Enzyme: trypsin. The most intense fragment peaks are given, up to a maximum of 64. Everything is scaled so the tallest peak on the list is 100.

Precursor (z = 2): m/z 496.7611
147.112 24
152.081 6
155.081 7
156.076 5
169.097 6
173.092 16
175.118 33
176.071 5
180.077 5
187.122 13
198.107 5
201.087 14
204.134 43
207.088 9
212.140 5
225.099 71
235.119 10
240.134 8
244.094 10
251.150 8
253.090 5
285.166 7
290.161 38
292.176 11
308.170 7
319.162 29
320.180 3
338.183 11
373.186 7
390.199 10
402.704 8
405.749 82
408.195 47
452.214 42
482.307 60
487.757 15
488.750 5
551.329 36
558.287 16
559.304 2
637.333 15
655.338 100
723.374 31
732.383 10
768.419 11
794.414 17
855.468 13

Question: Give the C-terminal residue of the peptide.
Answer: Lysine, i.e. K.

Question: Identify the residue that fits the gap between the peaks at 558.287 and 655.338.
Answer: The gap equals 97.051 and corresponds to proline (P), which has a residue mass of 97.053.

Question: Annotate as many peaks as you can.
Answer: 147.112 = y1 +K, 204.134 = y2 +G, 319.162 = y3 +N[Deamidated], 390.199 = y4 +A, 558.287 = y6 +PA, 655.338 = y7 +P, 768.419 = y8 +L, 855.468 = y9 +S, 225.099 = b2 +HS, 338.183 = b3 +L, 207.088 = b2-H2O, 487.757 = parent-H2O²⁺, 240.134 = int(PAA), 244.094 = int(AN[Deamidated]G), 452.214 = int(PPAAN[Deamidated])

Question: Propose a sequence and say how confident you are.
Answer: HSLPPAAN[Deamidated]GK
Confidence: almost certain